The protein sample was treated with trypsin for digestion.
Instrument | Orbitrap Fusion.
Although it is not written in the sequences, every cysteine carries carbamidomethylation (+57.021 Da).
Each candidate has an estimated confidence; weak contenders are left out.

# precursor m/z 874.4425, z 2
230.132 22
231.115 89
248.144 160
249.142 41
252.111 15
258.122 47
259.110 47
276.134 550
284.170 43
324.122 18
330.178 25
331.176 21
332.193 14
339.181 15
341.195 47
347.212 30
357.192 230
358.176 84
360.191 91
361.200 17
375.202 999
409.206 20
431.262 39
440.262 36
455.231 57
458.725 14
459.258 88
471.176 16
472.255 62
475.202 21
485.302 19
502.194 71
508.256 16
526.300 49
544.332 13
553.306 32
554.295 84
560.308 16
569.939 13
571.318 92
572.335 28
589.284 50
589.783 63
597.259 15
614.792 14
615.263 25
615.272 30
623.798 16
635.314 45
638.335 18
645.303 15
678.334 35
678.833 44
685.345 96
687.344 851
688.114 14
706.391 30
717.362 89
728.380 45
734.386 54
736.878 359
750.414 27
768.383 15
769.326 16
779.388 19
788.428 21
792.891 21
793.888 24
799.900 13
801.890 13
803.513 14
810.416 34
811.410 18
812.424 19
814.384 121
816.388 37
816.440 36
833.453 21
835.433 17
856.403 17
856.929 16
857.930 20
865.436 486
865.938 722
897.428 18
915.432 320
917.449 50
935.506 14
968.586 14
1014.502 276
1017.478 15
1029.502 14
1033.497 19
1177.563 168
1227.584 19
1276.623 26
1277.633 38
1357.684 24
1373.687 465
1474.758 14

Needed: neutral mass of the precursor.
Result 1746.870 Da; calc: (m/z − 1.00728) × 2.

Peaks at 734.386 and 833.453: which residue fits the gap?
Measured gap 99.067 versus residue mass 99.068: a match to valine (V).

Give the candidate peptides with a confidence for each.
{"QFVPVYVTENMVGHK": "99%"}

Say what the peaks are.
231.115 [int(MV)], 258.122 [b2-18], 259.110 [b2-17], 276.134 [b2], 284.170 [y2], 341.195 [y3], 347.212 [a3], 357.192 [b3-18], 358.176 [b3-17], 360.191 [int(PVY)], 375.202 [b3], 440.262 [y4], 455.231 [b4-17], 459.258 [int(VPVY)], 472.255 [b4], 553.306 [b5-18], 554.295 [b5-17], 560.308 [int(PVYVT)], 571.318 [b5], 589.284 [y10^2], 589.783 [y10^2 M+1], 678.334 [y12-18^2], 678.833 [y12-17^2], 685.345 [y6], 687.344 [y12^2], 706.391 [a6], 717.362 [b6-17], 734.386 [b6], 736.878 [y13^2], 801.890 [y14-17^2], 810.416 [y14^2], 814.384 [y7], 833.453 [b7], 865.436 [precursor-18^2], 865.938 [precursor-17^2], 897.428 [y8-18], 915.432 [y8], 1014.502 [y9], 1177.563 [y10], 1276.623 [y11], 1277.633 [y11 M+1], 1373.687 [y12]